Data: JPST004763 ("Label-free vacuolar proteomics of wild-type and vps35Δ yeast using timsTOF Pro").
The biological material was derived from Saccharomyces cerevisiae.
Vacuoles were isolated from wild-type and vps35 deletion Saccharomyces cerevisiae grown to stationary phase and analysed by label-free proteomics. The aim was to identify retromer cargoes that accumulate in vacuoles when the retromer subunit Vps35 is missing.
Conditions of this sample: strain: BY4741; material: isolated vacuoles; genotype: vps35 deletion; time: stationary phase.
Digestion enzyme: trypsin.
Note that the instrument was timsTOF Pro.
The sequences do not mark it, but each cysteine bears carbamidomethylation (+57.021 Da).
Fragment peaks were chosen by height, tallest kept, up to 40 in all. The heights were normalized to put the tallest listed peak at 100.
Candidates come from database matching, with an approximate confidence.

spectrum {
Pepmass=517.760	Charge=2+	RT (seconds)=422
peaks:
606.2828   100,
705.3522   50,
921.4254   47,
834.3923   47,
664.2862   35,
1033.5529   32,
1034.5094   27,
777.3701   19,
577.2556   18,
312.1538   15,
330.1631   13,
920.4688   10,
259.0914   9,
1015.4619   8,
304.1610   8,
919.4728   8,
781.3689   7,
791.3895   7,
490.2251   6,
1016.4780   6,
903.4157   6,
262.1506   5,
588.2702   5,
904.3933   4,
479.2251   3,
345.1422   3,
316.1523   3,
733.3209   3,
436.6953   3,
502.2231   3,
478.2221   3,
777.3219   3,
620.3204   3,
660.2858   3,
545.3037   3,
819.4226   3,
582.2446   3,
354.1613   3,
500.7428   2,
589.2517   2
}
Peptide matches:
  LSEVSQESR, firm, 99%
Modifications: none
Theoretical neutral mass: 1033.5040 Da
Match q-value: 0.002
Protein match: Beige protein homolog 1 (BPH1, P25356)
Residues: 1417-1425
Taxon: Saccharomyces cerevisiae
Residues whose order the peaks leave open: S5-E7, S8-R9
Peak annotations:
ion	m/z
y2	262.1506
b3-H2O	312.1538
SEV internal	316.1523
b3	330.1631
SQE internal	345.1422
y4-NH3	502.2231
y5-H2O	588.2702
y5-NH3	589.2517
y5	606.2828
y6	705.3522
y7	834.3923
y8-H2O	903.4157
y8-NH3	904.3933
y8	921.4254
prec	1034.5094